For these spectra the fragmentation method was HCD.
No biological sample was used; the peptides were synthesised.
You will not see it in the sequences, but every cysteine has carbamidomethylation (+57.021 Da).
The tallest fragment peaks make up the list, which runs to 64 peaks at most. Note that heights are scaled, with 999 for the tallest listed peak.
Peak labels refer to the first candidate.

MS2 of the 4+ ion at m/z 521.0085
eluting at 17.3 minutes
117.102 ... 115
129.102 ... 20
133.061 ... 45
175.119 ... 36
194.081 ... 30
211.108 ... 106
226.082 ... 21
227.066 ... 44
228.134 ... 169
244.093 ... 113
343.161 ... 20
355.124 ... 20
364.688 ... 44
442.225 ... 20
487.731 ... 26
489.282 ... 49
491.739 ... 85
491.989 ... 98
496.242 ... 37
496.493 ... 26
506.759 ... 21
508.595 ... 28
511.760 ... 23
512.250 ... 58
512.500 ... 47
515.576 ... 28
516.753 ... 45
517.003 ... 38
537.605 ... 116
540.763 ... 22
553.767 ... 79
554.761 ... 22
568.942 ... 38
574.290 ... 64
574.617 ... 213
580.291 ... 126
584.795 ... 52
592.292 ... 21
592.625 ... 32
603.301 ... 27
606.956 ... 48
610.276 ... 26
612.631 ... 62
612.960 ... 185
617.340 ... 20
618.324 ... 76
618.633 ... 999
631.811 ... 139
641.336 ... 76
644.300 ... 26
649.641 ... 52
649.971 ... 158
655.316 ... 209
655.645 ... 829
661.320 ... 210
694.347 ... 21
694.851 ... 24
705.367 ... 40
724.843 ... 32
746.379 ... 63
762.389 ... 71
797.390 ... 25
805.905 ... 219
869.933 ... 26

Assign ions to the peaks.
y1 175.12, b2-NH3 211.11, b2 228.13, internal QD 244.09, b3 343.16, y6-H2O 2+ 364.69, y7 2+ 442.23, y4 489.28, y16 4+ 496.24, y16 4+ iso1 496.49, y12 3+ 508.60, parent-NH3 4+ 516.75, parent-NH3 4+ iso1 517.00, y13 3+ 537.61, y14 3+ 580.29, y9 2+ 584.80, y5 618.32, y15 3+ 618.63, y10 2+ 641.34, y16 3+ 661.32, parent 3+ 694.35, y11 2+ 705.37, y6 746.38, y12 2+ 762.39, y13-NH3 2+ 797.39, y13 2+ 805.91, y14 2+ 869.93

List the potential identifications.
VQDQSNQLREHQENSLR (very strong, 99%)